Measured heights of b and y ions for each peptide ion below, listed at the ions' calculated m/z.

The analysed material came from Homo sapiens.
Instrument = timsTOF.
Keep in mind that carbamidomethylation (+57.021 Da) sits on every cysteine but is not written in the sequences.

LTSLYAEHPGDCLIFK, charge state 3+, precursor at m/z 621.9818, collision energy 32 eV
[
<294.181, 49> y2
<407.265, 43> y3
<475.244, 100> y8++
<543.774, 69> y9++
<578.318, 81> b5
<608.295, 54> y10++
<643.814, 66> y11++
<680.380, 52> y5
<725.345, 51> y12++
<778.398, 49> b7
<781.887, 14> y13++
<795.407, 25> y6
<825.403, 47> y14++
<852.428, 44> y7
<875.927, 94> y15++
<949.481, 54> y8
<1069.531, 16> b10
<1086.540, 20> y9
]

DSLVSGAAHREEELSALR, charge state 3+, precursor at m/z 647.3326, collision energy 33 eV
[
<316.150, 38> b3
<359.240, 23> y3
<415.219, 23> b4
<446.272, 43> y4
<502.251, 20> b5
<559.356, 25> y5
<562.278, 37> b11++
<620.326, 68> y10++
<655.844, 39> y11++
<688.399, 58> y6
<691.363, 40> y12++
<719.873, 74> y13++
<763.390, 100> y14++
<812.924, 69> y15++
<869.466, 33> y16++
]

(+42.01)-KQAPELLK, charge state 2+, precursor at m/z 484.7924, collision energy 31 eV
[
<260.197, 44> y2
<299.171, 43> b2
<467.261, 57> b4
<502.324, 53> y4
<596.304, 22> b5
<670.413, 100> y6
<709.388, 39> b6
<822.472, 29> b7
]